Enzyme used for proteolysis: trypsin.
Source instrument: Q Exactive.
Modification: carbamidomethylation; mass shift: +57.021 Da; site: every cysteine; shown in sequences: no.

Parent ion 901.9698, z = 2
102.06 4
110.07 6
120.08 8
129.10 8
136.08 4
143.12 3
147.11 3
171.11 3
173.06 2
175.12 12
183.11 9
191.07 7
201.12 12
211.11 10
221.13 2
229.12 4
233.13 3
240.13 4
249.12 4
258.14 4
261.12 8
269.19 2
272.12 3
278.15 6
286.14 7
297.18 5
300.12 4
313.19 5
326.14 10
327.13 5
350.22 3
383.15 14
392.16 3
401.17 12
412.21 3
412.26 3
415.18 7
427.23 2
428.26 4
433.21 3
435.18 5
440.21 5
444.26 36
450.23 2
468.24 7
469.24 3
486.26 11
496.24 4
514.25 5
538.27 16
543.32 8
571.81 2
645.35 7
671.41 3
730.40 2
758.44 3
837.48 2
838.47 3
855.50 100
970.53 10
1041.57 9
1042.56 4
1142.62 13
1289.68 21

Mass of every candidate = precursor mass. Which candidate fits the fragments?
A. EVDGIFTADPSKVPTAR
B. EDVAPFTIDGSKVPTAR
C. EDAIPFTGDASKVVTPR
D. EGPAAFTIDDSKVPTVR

Selected: A, EVDGIFTADPSKVPTAR. The number of matched b and y ions is 17 for A, 7 for B, 1 for C and 1 for D.

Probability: 99%
Peak annotations: 102.06 -> a1, 120.08 -> immonium F, 143.12 -> int GI-28, 171.11 -> int GI, 173.06 -> int DG, 175.12 -> y1, 201.12 -> a2, 211.11 -> b2-18, 221.13 -> int FT-28, 229.12 -> b2, 249.12 -> int FT, 272.12 -> int VDG, 286.14 -> int DGI, 300.12 -> int DPS, 313.19 -> int PSK, 326.14 -> b3-18, 383.15 -> b4-18, 401.17 -> b4, 412.26 -> int PSKV, 427.23 -> y4-17, 428.26 -> y8(2+), 433.21 -> int DGIF, 435.18 -> int FTAD, 444.26 -> y4, 486.26 -> a5, 496.24 -> b5-18, 514.25 -> b5, 543.32 -> y5, 571.81 -> y11(2+), 645.35 -> y12(2+), 671.41 -> y6, 730.40 -> y14(2+), 758.44 -> y7, 837.48 -> y8-18, 838.47 -> y8-17, 855.50 -> y8, 970.53 -> y9, 1041.57 -> y10, 1142.62 -> y11, 1289.68 -> y12